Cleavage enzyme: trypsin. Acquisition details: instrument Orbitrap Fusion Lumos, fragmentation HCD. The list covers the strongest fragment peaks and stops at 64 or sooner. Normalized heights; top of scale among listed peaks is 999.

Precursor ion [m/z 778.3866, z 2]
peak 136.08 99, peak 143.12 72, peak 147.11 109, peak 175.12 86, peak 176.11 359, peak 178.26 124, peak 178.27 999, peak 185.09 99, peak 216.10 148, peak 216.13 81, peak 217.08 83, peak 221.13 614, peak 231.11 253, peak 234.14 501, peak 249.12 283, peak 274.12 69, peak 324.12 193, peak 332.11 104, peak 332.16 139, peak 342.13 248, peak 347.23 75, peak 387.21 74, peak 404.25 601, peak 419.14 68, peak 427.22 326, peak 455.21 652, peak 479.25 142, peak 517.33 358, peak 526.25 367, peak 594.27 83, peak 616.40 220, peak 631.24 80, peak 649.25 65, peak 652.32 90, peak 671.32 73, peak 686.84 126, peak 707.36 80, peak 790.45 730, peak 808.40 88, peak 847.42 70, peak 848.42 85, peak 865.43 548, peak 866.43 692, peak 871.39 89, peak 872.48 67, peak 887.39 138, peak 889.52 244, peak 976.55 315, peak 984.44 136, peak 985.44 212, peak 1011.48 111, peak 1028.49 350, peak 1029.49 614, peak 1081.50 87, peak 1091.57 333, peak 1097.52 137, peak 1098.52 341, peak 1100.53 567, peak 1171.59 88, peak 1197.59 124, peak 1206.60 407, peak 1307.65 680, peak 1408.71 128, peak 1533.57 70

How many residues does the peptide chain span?
Peptide length = 14 residues.

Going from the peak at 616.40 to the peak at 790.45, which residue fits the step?
The match is cysteine (C) with propionamide: gap 174.05, residue mass 174.05.

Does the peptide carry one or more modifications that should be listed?
Yes, the peptide bears propionamide on C8.

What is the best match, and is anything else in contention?
  FTTDDSVC(pam)VLGISK (confidence 90%)

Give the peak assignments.
y1 = 147.11; y2-H2O = 216.13; a2 = 221.13; b2-H2O = 231.11; y2 = 234.14; b2 = 249.12; internal-TDD = 332.11; b3-H2O = 332.16; y3 = 347.23; internal-C(pam)VL = 387.21; y4 = 404.25; y5 = 517.33; y6 = 616.40; y7 = 790.45; y8-NH3 = 872.48; y8 = 889.52; y9 = 976.55; y10 = 1091.57; y11 = 1206.60; y12 = 1307.65

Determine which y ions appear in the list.
y1, y2, y3, y4, y5, y6, y7, y8, y9, y10, y11 and y12.